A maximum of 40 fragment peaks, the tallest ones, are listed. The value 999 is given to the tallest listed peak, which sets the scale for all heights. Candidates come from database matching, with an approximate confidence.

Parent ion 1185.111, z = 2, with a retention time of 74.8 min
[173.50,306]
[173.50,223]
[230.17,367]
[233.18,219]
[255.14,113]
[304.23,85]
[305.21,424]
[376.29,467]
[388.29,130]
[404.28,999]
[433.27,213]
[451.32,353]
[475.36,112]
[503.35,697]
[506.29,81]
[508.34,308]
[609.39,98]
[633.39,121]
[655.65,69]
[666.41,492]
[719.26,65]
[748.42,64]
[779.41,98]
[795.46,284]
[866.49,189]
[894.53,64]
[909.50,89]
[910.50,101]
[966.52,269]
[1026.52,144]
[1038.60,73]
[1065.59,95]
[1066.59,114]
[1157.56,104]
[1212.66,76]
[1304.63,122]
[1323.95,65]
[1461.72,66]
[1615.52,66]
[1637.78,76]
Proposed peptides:
1. [+304.2071]-VVYENGVFMC[+57.0215]AEGTGK[+304.2071] | 0.99
Modifications: a TMTpro tag on the N-terminus, carbamidomethylation on C10 and a TMTpro tag on K16
Intensity explained: 68%
Cleavages seen: 13 of 15
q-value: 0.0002
From protein: Dihydropyrimidinase-related protein 5 (Dpysl5, Q9JHU0)
Precursor neutral mass: 2368.207 Da
Matched peaks: cleaved tag 305.21, a1 376.29, b1 404.28, y1 451.32, a2 475.36, b2 503.35, y2 508.34, y3 609.39, b3 666.41, b4 795.46, y6 866.49, b5 909.50, b5 isotope 910.50, b6 966.52, y7 1026.52, b7 1065.59, b7 isotope 1066.59, y8 1157.56, b8 1212.66, y9 1304.63

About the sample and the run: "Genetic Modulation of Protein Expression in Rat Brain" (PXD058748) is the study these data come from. Organism of origin: Rattus norvegicus. Sample details: material: whole brain. Protease: trypsin. Fragmentation by HCD; spectra measured on Orbitrap Fusion.